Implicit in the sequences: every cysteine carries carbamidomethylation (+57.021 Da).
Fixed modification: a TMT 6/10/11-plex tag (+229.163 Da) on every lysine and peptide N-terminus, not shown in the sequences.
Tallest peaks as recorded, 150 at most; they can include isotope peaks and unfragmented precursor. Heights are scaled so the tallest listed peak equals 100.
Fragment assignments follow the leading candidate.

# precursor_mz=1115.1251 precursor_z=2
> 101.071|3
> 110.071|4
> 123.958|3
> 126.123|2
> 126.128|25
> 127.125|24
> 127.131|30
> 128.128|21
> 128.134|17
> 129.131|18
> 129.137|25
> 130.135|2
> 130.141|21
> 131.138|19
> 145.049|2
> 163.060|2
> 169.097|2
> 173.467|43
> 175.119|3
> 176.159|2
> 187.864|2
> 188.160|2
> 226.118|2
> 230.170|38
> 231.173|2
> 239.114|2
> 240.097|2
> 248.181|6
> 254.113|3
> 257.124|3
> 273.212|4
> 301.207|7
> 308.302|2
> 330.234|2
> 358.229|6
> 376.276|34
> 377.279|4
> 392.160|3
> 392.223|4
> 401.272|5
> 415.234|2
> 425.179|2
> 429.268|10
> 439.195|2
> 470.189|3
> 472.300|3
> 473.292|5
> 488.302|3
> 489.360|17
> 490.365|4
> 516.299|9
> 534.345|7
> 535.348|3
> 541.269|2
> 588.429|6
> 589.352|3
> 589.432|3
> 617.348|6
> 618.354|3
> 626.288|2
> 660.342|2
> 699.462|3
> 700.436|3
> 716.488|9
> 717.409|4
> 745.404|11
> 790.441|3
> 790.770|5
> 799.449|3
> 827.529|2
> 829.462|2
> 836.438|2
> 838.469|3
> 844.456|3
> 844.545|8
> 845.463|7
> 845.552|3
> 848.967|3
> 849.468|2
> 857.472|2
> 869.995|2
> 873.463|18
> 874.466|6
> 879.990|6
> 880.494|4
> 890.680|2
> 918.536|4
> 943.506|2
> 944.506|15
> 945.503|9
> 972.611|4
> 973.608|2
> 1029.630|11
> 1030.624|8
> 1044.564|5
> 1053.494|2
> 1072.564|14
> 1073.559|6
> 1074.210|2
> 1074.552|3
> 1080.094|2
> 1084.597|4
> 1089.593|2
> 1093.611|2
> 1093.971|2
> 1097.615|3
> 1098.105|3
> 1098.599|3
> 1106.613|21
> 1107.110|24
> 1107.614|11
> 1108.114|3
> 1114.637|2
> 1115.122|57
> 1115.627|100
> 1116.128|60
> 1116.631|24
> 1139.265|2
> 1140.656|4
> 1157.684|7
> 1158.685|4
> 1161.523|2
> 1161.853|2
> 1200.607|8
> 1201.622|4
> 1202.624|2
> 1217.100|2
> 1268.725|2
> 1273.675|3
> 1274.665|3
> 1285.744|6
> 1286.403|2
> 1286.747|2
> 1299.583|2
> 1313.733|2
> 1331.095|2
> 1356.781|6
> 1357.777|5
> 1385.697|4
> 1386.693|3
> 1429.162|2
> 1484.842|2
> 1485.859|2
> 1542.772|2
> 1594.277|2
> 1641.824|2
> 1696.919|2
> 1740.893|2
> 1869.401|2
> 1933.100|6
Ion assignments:
- 376.276: y1
- 489.360: y2
- 588.429: y3
- 716.488: y4
- 844.545: y5
- 972.611: y6
- 1029.630: y7
- 1157.684: y8
- 1285.744: y9
- 1356.781: y10
- 1484.842: y11
- 857.472: y13²⁺
- 301.207: b1
- 358.229: b2
- 429.268: b3
- 516.299: b4
- 617.348: b5
- 745.404: b6
- 873.463: b7
- 944.506: b8
- 1072.564: b9
- 1200.607: b10
- 1385.697: b12
- 1641.824: b14
- 1740.893: b15
- 699.462: y4-NH3
- 827.529: y5-NH3
- 1140.656: y8-NH3
- 1268.725: y9-NH3
- 1696.919: y13-NH3
- 848.967: y13-NH3²⁺
- 273.212: a1
- 330.234: a2
- 401.272: a3
- 488.302: a4
- 589.352: a5
- 717.409: a6
- 845.463: a7
- 1044.564: a9
- 1106.613: prec-NH3²⁺
- 1115.122: prec²⁺
- 257.124: internal QQ
- 101.071: immonium Q
- 230.170: tag ion
- 126.123: reporter
- 126.128: reporter
- 127.125: reporter
- 127.131: reporter
- 128.128: reporter
- 128.134: reporter
- 129.131: reporter
- 129.137: reporter
- 130.135: reporter
- 130.141: reporter
- 131.138: reporter
- 231.173: tag ion 13C
- 377.279: y1 13C
- 490.365: y2 13C
- 589.432: y3 13C
- 618.354: b5 13C
- 845.552: y5 13C
- 849.468: y13-NH3²⁺ 13C
- 874.466: b7 13C
- 945.503: b8 13C
- 973.608: y6 13C
- 1073.559: b9 13C
- 1107.110: prec-NH3²⁺ 13C
- 1107.614: prec-NH3²⁺ 13C2
- 1108.114: prec-NH3²⁺ 13C3
- 1115.627: prec²⁺ 13C
- 1116.128: prec²⁺ 13C2
- 1116.631: prec²⁺ 13C3
- 1158.685: y8 13C
- 1286.747: y9 13C
- 1357.777: y10 13C
- 1386.693: b12 13C
Best candidate: AGASTQQAQQGQQQVLK
Confidence: almost certain
Formula: C88[13C]8H163N27[15N]2O31
Precursor mass error: +3.5 ppm
Organism: Chaetomium thermophilum
Measured neutral mass: 2228.236 Da
Order not fixed by the main ion series: none

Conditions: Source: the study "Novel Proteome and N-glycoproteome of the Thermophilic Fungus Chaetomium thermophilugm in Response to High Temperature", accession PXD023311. Taxonomy: Thermochaetoides thermophila. Sample details: strain: CGMCC 3.17990; material: mycelium; medium: CCM medium; time: 3 days growth; temperature: 30, 50 and 55 °C mixed in one TMT set; fraction: 1. Protein digestion was performed with trypsin. Acquired on Q Exactive Plus with HCD.